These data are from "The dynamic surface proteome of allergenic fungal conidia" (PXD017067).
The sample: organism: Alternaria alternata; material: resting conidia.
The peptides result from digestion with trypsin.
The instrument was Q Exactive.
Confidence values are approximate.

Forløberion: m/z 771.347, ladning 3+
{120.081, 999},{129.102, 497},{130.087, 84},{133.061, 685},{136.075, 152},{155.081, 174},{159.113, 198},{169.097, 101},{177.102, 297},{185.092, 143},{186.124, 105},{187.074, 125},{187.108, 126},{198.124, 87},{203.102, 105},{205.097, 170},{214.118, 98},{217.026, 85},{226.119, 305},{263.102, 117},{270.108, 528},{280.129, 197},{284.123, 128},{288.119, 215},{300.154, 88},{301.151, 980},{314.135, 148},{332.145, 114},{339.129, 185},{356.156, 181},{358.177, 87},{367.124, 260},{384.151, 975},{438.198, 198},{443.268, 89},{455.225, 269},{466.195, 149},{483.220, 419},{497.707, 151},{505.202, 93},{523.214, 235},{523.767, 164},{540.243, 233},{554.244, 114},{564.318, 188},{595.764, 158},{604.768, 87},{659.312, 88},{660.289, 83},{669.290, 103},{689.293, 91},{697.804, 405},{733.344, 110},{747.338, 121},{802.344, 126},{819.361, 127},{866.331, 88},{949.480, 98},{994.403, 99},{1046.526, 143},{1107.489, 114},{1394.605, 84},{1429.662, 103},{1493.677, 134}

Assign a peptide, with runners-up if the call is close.
SVEM[Oxidation]HHEQLTEGVPGDNVGFN - 98%

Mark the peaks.
120.08 is imm F, 133.06 is y1, 159.11 is a2, 169.10 is b2-H2O, 187.11 is b2, 263.10 is y2-NH3, 270.11 is int(PGD), 280.13 is y2, 288.12 is int(TEG), 384.15 is int(PGDN), 483.22 is int(PGDNV), 497.71 is b8^2, 540.24 is int(PGDNVG), 554.24 is b9^2, 595.76 is b10-H2O^2, 604.77 is b10^2, 660.29 is b11-H2O^2, 669.29 is b11^2, 689.29 is b12-NH3^2, 697.80 is b12^2, 747.34 is b13^2, 802.34 is y8-NH3, 819.36 is y8, 994.40 is b8, 1107.49 is b9, 1394.61 is b12, 1429.66 is y14-NH3, 1493.68 is b13

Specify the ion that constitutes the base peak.
m/z 120.081, ion imm F, the immonium ion of phenylalanine.